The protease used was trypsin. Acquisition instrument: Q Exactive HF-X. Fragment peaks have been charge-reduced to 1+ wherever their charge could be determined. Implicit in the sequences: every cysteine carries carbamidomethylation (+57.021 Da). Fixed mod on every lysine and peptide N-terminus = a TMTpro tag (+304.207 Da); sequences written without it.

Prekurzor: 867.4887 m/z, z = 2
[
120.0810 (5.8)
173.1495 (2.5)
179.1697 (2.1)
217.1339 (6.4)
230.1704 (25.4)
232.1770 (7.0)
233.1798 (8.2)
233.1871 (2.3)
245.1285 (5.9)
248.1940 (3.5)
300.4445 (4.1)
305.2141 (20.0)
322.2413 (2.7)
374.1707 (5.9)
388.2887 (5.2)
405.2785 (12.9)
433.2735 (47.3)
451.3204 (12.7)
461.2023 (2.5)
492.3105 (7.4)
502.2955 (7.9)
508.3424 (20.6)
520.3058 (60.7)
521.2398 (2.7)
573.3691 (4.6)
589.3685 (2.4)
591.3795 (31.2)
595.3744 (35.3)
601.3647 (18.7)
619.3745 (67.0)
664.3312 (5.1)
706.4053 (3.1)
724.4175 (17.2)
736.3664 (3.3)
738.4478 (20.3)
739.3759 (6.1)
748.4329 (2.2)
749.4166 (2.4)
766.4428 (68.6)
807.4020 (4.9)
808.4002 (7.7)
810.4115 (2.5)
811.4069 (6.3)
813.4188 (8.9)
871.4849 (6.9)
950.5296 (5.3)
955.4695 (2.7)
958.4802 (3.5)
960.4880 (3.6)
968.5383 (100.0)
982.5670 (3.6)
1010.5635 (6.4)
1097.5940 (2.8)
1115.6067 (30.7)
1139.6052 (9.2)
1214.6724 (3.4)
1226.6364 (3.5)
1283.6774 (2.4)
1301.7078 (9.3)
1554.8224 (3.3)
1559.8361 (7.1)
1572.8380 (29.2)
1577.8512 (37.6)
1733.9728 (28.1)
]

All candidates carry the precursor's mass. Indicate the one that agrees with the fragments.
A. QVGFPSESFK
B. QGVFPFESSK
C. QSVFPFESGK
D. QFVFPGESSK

C
Matched fragment ions of the b and y series: 5 for A, 5 for B, 16 for C and 4 for D.

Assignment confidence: 99%
Marked peaks: 451.3204: y1+, 508.3424: y2+, 595.3744: y3+, 724.4175: y4+, 871.4849: y5+, 968.5383: y6+, 1115.6067: y7+, 1214.6724: y8+, 1301.7078: y9+, 433.2735: b1+, 520.3058: b2+, 619.3745: b3+, 766.4428: b4+, 1010.5635: b6+, 1139.6052: b7+, 1226.6364: b8+, 706.4053: y4-H2O+, 950.5296: y6-H2O+, 1097.5940: y7-H2O+, 502.2955: b2-H2O+, 601.3647: b3-H2O+, 748.4329: b4-H2O+, 749.4166: b4-NH3+, 405.2785: a1+, 492.3105: a2+, 591.3795: a3+, 738.4478: a4+, 982.5670: a6+, 1733.9728: parent+, 217.1339: int. FP-CO, 245.1285: int. FP, 374.1707: int. PFE, 461.2023: int. PFES, 521.2398: int. FPFE, 120.0810: Imm-F, 305.2141: intact tag